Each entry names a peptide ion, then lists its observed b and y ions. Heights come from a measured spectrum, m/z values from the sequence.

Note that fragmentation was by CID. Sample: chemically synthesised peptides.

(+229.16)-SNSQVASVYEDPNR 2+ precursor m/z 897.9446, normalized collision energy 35
```text
(1409.675; 100) <b11+>
(386.215; 74) <y3+>
(745.404; 15) <b5+>
(816.441; 14) <b6+>
(1294.648; 14) <b10+>
(646.336; 13) <b4+>
(1002.542; 12) <b8+>
(1050.485; 11) <y9+>
(903.473; 8) <b7+>
(979.448; 7) <y8+>
(1165.605; 7) <b9+>
(501.242; 6) <y4+>
(793.348; 6) <y6+>
(1149.553; 6) <y10+>
(518.277; 3) <b3+>
(1277.612; 3) <y11+>
(1364.644; 3) <y12+>
(431.245; 2) <b2+>
(490.228; 2) <y8++>
(630.284; 2) <y5+>
(1478.687; 2) <y13+>
(1620.770; 2) <b13+>
(317.202; 1) <b1+>
```

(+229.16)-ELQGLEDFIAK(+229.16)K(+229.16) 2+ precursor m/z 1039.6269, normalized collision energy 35
```text
(1064.723; 100) <y5+>
(1014.531; 85) <b7+>
(804.571; 47) <y3+>
(1478.898; 31) <y9+>
(1179.750; 30) <y6+>
(733.534; 28) <y2+>
(600.355; 25) <b3+>
(899.504; 25) <b6+>
(1161.599; 23) <b8+>
(1274.683; 23) <b9+>
(1308.793; 23) <y7+>
(657.377; 20) <b4+>
(770.461; 19) <b5+>
(917.655; 19) <y4+>
(851.993; 18) <b11++>
(860.524; 18) <y11++>
(359.213; 16) <b1+>
(1345.720; 16) <b10+>
(472.297; 15) <b2+>
(1702.978; 11) <b11+>
(376.276; 10) <y1+>
(1720.041; 10) <y11+>
(1421.877; 7) <y8+>
(739.953; 6) <y9++>
(1606.957; 5) <y10+>
(803.982; 4) <y10++>
(590.379; 3) <y6++>
(654.900; 2) <y7++>
(711.442; 2) <y8++>
```

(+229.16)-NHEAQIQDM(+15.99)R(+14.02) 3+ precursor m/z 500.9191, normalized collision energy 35
```text
(405.209; 100) <b5++>
(583.294; 78) <b8++>
(336.170; 49) <y2+>
(579.255; 44) <y4+>
(341.180; 43) <b4++>
(305.661; 35) <b3++>
(692.340; 30) <y5+>
(461.751; 28) <b6++>
(481.272; 22) <b2+>
(681.352; 16) <b4+>
(451.197; 13) <y3+>
(525.780; 11) <b7++>
(820.398; 11) <y6+>
(610.315; 9) <b3+>
(809.410; 9) <b5+>
(891.435; 8) <y7+>
(241.140; 6) <b2++>
(346.673; 5) <y5++>
(410.703; 4) <y6++>
(446.221; 4) <y7++>
(344.213; 3) <b1+>
(290.131; 2) <y4++>
(656.811; 2) <b9++>
(922.494; 2) <b6+>
(189.135; 1) <y1+>
```

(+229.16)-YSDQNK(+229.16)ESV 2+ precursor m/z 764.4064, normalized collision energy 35
```text
(595.292; 100) <b3+>
(662.351; 79) <b7++>
(933.520; 66) <y6+>
(705.867; 45) <b8++>
(1135.579; 30) <y8+>
(597.830; 25) <b6++>
(691.419; 18) <y4+>
(393.234; 13) <b1+>
(723.351; 9) <b4+>
(1048.547; 8) <y7+>
(480.266; 7) <b2+>
(805.462; 7) <y5+>
(837.394; 7) <b5+>
```